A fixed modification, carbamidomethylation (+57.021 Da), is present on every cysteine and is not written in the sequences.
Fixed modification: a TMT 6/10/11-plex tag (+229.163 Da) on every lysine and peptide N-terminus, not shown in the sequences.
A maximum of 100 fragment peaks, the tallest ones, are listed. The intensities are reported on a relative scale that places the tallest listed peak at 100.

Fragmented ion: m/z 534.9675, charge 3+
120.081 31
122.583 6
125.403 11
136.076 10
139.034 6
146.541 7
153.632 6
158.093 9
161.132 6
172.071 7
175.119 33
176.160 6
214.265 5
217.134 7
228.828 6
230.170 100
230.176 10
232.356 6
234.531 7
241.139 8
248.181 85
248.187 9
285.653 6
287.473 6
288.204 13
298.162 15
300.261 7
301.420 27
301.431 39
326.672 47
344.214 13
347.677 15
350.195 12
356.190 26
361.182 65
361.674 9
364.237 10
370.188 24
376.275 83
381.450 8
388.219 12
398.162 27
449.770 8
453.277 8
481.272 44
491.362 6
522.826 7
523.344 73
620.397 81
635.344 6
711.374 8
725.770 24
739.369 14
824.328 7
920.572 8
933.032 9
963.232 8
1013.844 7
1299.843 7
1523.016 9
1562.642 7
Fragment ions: y1 at 376.28, y2 at 523.34, y3 at 620.40, b1 at 344.21, b2 at 481.27, b2^2+ at 241.14, b3^2+ at 298.16, b4^2+ at 326.67, b5 at 739.37, b5^2+ at 370.19, b5-H2O^2+ at 361.18, b5-NH3^2+ at 361.67, a2 at 453.28, a5 at 711.37, NG internal at 172.07, F immonium at 120.08, whole tag at 230.17
Shortlist:
* NHNGSMLPFK 0.99
Mods: only the fixed ones
Theoretical neutral mass: 1601.8754 Da
Explained intensity: 53%
Cleavages seen: 8 of 9
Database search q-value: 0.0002
Protein: 1-acyl-sn-glycerol-3-phosphate acyltransferase alpha (Agpat1, O35083)
Taxon: Mus musculus
Stretches of unproven order: M6-L7

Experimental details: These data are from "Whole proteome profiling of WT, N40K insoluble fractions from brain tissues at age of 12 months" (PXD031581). Organism of origin: Mus musculus. Sample conditions: run type: fraction series; material: hippocampus; time: 12 months of age; extract: RIPA-insoluble fraction (8 M urea, 2% SDS); tmt mix: wild type and N40K transgenic; fraction: 25. Proteolysis was carried out with trypsin. Instrument: Q Exactive HF, HCD.